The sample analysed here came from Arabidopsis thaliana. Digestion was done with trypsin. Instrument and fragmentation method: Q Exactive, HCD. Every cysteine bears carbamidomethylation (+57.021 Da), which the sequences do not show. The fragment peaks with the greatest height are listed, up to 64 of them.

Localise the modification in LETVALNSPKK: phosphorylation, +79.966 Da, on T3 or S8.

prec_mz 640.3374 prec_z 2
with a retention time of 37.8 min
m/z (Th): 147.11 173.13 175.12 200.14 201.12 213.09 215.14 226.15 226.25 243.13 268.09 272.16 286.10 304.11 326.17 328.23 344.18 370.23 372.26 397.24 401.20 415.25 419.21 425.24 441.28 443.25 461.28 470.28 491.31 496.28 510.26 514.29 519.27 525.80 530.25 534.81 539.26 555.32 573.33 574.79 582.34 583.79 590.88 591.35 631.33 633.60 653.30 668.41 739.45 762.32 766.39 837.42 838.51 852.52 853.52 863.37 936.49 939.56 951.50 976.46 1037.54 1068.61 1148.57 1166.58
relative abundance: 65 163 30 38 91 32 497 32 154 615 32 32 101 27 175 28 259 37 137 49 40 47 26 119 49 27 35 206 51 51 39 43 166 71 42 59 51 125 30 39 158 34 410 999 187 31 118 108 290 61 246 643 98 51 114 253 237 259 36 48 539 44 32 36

With the modification at S8, the peptide reads LETVALNS[+79.9663]PKK. For b3 at 344.18, y6 at 766.39 and y7 at 837.42, S8 gives a match and placement on T3 gives none.

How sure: firm
Fragment annotation: {"591.35": "p-H3PO4++", "837.42": "y7", "243.13": "b2", "1037.54": "y9", "215.14": "a2", "739.45": "y7-H3PO4", "939.56": "y9-H3PO4", "344.18": "b3", "766.39": "y6", "936.49": "y8", "470.28": "y9-H3PO4++", "631.33": "p-H2O++", "326.17": "b3-H2O", "519.27": "y9++", "173.13": "TV-CO internal", "372.26": "y3", "555.32": "y5-H3PO4", "425.24": "b4-H2O", "653.30": "y5", "668.41": "y6-H3PO4", "838.51": "y8-H3PO4", "201.12": "TV internal", "147.11": "y1", "534.81": "y10-H3PO4++", "496.28": "b5-H2O", "539.26": "y4", "441.28": "y4-H3PO4", "415.25": "a4", "1068.61": "y10-H3PO4", "514.29": "b5", "401.20": "ETVA internal", "574.79": "y10-H2O++", "510.26": "y9-H2O++", "370.23": "y7-H3PO4++", "1166.58": "y10", "583.79": "y10++", "1148.57": "y10-H2O", "226.15": "PK internal", "272.16": "TVA internal", "443.25": "b4", "419.21": "y7++"}
Looks chimeric with: DSTITDEDIDR, 2+, precursor 640.29. Ions: y1 175.12, b3 304.11, y6 762.32, y7 863.37, y8 976.46